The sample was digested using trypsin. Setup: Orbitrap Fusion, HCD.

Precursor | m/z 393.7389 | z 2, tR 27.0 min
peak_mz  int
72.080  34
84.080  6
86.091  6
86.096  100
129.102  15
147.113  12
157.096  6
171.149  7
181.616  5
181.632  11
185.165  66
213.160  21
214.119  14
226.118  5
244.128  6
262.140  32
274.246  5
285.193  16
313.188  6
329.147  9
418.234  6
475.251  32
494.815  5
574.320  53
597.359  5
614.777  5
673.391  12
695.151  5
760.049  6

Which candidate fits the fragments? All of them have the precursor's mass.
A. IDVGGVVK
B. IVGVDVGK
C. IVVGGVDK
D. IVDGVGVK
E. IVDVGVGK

C - IVVGGVDK.

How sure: 99%
Fragment annotation:
| m/z | ion |
|---|---|
| 86.096 | imm L/I |
| 185.165 | a2 |
| 574.320 | y6 |
| 72.080 | imm V |
| 475.251 | y5 |
| 262.140 | y2 |
| 213.160 | b2 |
| 129.102 | y1-18 |
| 214.119 | int(VGG) |
| 147.113 | y1 |
| 673.391 | y7 |
| 329.147 | int(GGVD) |
| 418.234 | y4 |
| 157.096 | int(VG) |
| 244.128 | y2-18 |
| 84.080 | imm K-17 |
| 313.188 | int(VVGG) |